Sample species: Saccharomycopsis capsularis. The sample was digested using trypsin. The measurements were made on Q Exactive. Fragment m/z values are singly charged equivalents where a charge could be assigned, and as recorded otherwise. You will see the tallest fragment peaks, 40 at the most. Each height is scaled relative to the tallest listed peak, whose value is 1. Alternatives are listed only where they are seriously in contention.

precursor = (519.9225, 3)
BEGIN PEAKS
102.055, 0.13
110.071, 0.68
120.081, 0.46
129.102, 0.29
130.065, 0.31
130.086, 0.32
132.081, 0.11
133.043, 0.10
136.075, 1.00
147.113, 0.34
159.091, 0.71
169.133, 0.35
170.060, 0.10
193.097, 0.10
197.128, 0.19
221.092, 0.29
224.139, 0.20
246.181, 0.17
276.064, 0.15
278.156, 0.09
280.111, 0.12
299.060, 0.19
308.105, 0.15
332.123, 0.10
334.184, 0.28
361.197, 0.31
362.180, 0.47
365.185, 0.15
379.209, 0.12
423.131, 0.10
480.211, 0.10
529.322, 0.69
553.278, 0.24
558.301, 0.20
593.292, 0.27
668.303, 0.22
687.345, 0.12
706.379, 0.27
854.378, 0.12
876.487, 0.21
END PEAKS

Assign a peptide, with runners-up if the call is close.
QLHPVEWDC(+57.02)FVK [99%]

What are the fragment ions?
- 102.055: immonium E
- 110.071: immonium H
- 120.081: immonium F
- 129.102: y1-H2O
- 130.086: y1-NH3
- 133.043: immonium C(cam)
- 147.113: y1
- 159.091: immonium W
- 197.128: y3(2+)
- 224.139: b2-H2O
- 246.181: y2
- 276.064: int DC(+57.02)
- 280.111: int C(+57.02)F-CO
- 308.105: int C(+57.02)F
- 334.184: int HPV
- 361.197: b3-H2O
- 362.180: b3-NH3
- 379.209: b3
- 423.131: int DC(+57.02)F
- 553.278: y4
- 558.301: b5-NH3
- 668.303: y5
- 687.345: b6-NH3
- 854.378: y6